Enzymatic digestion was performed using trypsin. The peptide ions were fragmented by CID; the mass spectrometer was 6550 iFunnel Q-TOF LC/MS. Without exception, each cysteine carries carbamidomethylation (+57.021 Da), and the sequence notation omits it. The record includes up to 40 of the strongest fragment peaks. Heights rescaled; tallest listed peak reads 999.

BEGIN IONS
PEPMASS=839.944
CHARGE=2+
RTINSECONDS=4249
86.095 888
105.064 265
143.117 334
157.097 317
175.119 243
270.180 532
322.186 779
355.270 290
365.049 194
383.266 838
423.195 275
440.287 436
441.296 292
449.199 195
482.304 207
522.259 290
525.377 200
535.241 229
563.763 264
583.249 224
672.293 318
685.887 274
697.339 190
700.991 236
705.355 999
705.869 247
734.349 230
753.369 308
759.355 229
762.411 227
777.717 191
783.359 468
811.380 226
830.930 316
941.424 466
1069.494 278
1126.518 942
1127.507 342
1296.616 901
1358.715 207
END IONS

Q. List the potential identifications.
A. VGLIGLGQSASSTADFR [high]

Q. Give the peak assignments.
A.
86.10 → L/I immonium
157.10 → b2
175.12 → y1
270.18 → b3
322.19 → y2
355.27 → a4
383.27 → b4
440.29 → b5
535.24 → y10++
563.76 → y11++
705.36 → y14++
753.37 → y15-NH3++
783.36 → y7
830.93 → parent-H2O++
941.42 → y9
1069.49 → y10
1126.52 → y11
1296.62 → y13

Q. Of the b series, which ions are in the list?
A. b2, b3, b4 and b5.

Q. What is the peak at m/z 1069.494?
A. The peak at m/z 1069.494 is y10: the last 10 residues (QSASSTADFR), charge 1+.

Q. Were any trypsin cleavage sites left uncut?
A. None.